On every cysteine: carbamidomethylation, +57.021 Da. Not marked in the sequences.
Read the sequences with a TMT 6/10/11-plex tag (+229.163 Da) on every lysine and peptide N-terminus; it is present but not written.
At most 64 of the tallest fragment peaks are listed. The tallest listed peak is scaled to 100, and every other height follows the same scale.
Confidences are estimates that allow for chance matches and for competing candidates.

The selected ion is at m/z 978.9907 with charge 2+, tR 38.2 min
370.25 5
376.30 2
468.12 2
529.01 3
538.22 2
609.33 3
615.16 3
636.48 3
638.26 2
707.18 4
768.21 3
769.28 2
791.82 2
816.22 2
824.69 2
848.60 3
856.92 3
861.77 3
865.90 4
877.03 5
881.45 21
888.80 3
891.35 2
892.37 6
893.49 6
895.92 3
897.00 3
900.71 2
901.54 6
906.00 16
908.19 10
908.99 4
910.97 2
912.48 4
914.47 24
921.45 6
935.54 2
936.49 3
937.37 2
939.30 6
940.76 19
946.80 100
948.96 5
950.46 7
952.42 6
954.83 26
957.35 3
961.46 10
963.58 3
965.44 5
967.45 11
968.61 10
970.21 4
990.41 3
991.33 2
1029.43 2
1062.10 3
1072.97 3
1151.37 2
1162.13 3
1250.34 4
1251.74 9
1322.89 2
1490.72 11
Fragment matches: y_10 = 967.45 | b_2 = 468.12 | b_4 = 636.48 | b_8 = 990.41 | y_9-NH3 = 893.49 | y_10-NH3 = 950.46 | b_2-H3PO4 = 370.25 | b_4-H3PO4 = 538.22 | b_5-H3PO4 = 609.33 | b_9-H2O = 1029.43
Putative peptide: AS[+79.9663]PAAPADGAAPAQPSIR (confidence 0.90)
PTMs: phosphorylation on S2
Calculated monoisotopic mass: 1955.9669 Da
Precursor error: -0.0 ppm
Backbone bonds with an ion: 3 of 17
Taxon: Homo sapiens
Observed mass: 1955.967 Da
Order not shown by the fragments: A1-S2, P3-A4, A5-D8, G9-R18

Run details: Taxonomy: Homo sapiens. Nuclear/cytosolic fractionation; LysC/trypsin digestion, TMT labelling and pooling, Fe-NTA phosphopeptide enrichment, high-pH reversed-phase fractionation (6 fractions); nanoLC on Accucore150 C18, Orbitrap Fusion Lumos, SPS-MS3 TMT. Experimental condition: strain: HEK293T; material: cells; extract: phosphopeptide enrichment (Fe-NTA); fraction: 3. Proteins were cut into peptides with trypsin. Spectra were acquired by CID fragmentation; the instrument was Orbitrap Fusion Lumos. Low-resolution MS/MS; allow 0.5 m/z on fragment masses.